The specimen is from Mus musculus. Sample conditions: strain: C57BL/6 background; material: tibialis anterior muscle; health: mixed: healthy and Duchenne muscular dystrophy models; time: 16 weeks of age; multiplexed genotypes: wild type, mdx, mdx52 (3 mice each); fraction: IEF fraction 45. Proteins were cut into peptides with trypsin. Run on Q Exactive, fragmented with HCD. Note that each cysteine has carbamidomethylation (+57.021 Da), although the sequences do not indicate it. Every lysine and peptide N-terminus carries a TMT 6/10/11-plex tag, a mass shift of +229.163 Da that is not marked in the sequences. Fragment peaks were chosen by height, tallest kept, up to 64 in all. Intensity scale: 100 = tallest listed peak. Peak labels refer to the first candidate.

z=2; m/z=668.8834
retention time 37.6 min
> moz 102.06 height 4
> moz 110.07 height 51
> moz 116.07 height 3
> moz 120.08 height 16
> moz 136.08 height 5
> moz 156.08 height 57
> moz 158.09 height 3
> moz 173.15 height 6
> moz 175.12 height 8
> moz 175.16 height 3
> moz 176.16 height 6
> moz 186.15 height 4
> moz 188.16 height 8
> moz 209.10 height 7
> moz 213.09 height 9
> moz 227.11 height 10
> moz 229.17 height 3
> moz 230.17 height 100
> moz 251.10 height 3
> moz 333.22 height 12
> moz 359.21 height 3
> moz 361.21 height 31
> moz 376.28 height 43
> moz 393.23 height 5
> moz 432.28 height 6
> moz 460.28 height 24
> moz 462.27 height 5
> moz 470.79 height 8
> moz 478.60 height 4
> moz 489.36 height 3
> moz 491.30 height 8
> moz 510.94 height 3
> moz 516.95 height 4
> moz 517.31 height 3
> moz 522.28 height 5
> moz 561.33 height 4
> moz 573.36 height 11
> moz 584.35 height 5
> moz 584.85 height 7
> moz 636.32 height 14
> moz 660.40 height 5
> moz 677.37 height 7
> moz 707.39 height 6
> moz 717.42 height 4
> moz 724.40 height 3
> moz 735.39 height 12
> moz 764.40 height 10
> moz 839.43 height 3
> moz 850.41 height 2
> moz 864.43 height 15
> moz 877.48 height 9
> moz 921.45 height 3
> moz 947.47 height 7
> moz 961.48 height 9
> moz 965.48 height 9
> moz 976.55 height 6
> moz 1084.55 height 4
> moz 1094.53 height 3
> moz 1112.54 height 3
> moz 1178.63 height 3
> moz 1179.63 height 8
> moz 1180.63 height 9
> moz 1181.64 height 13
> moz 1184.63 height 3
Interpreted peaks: {"376.28": "y1", "491.30": "y2", "677.37": "y4", "764.40": "y5", "877.48": "y6", "976.55": "y7", "361.21": "b1", "460.28": "b2", "573.36": "b3", "660.40": "b4", "717.42": "b5", "961.48": "b7", "333.22": "a1", "432.28": "a2", "102.06": "immonium E", "230.17": "cleaved tag"}
Match: MVLSGEDK
Probability correct: 99%
PTMs: only the fixed ones
Theoretical neutral mass: 1335.7474 Da
Matched intensity: 43%
Neutral mass: 1335.752 Da